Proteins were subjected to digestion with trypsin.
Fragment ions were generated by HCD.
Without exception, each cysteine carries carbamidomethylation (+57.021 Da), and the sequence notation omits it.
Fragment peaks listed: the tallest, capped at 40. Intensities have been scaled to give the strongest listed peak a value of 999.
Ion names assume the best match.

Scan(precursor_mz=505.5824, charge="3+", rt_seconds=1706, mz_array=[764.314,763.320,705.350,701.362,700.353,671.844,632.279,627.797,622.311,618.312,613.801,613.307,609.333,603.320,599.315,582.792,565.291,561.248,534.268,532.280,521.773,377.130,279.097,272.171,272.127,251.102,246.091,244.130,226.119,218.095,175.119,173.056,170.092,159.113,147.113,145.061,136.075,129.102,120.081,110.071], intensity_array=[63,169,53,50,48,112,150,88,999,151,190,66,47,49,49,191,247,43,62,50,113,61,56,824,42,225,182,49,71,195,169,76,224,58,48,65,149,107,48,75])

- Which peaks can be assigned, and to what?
  * 175.12 = y1
* 701.36 = y5
* 521.77 = y8(2+)
* 565.29 = y9(2+)
* 622.31 = y10(2+)
* 671.84 = y11(2+)
* 700.35 = y12(2+)
* 173.06 = b2
* 272.13 = b3
* 613.31 = y10-H2O(2+)
* 613.80 = y10-NH3(2+)
* 145.06 = a2
* 244.13 = a3
* 136.08 = immonium Y

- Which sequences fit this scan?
  DGVNSANRYYLSR
Estimated confidence: high

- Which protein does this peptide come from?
  Phosphatidylinositide phosphatase SAC2 (Inpp5f, Q8CDA1, Mus musculus), residues 540 to 552.

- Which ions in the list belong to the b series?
  b2 and b3.